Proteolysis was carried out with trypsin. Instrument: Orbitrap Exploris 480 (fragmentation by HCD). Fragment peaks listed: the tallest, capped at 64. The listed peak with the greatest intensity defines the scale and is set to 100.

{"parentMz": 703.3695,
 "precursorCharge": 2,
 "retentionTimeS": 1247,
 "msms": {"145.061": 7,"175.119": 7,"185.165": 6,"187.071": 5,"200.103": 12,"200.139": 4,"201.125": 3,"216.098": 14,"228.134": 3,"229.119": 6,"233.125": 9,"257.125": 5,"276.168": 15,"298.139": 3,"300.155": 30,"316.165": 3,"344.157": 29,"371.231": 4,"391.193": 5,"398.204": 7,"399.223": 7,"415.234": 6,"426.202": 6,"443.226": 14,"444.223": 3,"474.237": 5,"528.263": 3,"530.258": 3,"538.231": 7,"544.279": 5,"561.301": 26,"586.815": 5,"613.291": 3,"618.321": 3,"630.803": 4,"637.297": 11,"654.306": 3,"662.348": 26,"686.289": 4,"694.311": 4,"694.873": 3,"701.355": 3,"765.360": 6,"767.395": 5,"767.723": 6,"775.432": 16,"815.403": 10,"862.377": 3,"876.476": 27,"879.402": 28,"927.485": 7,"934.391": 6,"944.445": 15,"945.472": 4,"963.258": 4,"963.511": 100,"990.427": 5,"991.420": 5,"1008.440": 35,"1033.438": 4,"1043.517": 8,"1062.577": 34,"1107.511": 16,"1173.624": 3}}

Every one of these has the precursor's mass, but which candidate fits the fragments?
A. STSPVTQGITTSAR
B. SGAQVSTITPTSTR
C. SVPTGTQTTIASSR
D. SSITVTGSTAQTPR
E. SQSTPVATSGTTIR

B. A count of matched b and y ions gives 2 for A, 13 for B, 1 for C, 1 for D and 2 for E.

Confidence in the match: confident, 99%
Ion assignments:
- 175.12: y1+
- 276.17: y2+
- 561.30: y5+
- 662.35: y6+
- 775.43: y7+
- 876.48: y8+
- 963.51: y9+
- 1062.58: y10+
- 145.06: b2+
- 216.10: b3+
- 344.16: b4+
- 443.23: b5+
- 530.26: b6+
- 586.82: y11-H2O++
- 426.20: b5-NH3+
- 613.29: b7-H2O+
- 316.17: a4+
- 415.23: a5+
- 200.10: internal AQ
- 200.14: internal QV-CO
- 228.13: internal QV
- 257.13: internal GAQ
- 300.16: internal TPT